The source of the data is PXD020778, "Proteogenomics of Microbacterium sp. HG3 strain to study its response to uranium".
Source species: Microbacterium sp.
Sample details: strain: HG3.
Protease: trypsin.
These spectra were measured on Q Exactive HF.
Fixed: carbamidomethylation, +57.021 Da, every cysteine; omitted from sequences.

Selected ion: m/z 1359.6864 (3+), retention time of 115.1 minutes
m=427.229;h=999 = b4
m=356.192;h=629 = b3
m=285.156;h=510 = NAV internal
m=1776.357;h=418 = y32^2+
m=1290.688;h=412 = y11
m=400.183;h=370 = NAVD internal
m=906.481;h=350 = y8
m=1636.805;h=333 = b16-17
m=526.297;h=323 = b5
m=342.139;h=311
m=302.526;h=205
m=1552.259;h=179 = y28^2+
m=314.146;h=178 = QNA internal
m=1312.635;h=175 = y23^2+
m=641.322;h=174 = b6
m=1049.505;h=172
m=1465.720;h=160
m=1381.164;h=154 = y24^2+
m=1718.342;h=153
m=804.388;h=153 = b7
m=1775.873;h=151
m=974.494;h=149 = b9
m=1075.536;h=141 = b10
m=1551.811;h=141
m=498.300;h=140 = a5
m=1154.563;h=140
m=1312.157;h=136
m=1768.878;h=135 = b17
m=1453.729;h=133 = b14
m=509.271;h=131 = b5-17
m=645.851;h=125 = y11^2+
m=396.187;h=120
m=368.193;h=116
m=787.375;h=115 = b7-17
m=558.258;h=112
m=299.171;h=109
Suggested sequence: LQNAVDYGLTAGIHSLDSTEVATW[+15.9949]LDRVEAGNLYVNR
Conf.: long shot
Close rivals: n/a
Precursor neutral mass: 4076.037 Da